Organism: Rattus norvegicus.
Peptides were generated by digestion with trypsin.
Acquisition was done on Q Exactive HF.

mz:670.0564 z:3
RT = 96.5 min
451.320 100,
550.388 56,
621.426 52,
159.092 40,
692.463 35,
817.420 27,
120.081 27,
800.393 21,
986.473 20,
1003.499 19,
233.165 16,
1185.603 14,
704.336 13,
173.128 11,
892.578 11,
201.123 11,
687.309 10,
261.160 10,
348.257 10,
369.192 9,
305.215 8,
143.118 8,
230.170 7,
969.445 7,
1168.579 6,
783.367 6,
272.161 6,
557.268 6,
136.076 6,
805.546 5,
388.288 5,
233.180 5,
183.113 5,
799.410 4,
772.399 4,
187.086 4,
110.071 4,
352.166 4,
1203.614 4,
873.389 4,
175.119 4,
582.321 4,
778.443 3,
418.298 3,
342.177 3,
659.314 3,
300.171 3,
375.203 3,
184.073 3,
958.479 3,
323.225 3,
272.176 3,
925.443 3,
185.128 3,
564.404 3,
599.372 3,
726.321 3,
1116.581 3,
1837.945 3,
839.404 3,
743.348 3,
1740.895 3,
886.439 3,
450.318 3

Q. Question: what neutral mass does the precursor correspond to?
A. In daltons, 2007.147, from (m/z − 1.00728) × 3.

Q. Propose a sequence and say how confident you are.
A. IFNTNNLWISLAAVK(+304.21)
ID confidence: 99%

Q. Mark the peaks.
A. 451.320 = y1, 550.388 = y2, 621.426 = y3, 692.463 = y4, 805.546 = y5, 892.578 = y6, 261.160 = b2, 375.203 = b3, 704.336 = b6, 817.420 = b7, 1003.499 = b8, 1116.581 = b9, 1203.614 = b10, 687.309 = b6-NH3, 799.410 = b7-H2O, 800.393 = b7-NH3, 986.473 = b8-NH3, 1185.603 = b10-H2O, 233.165 = a2, 173.128 = internal IS-CO, 183.113 = internal IS-H2O, 185.128 = internal LA, 201.123 = internal IS, 272.161 = internal SLA, 272.176 = internal LW-CO, 300.171 = internal LW, 342.177 = internal NNL, 120.081 = imm(F), 159.092 = imm(W), 305.215 = cleaved tag

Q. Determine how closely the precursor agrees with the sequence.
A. Against the calculated m/z of 670.0565, the error is -0.2 ppm.

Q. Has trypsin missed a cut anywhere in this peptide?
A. The peptide contains none.

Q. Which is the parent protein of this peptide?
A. UTP--glucose-1-phosphate uridylyltransferase (Ugp2, A0A9K3Y8H8), residues 326 to 340.

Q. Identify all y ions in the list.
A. y1, y2, y3, y4, y5 and y6.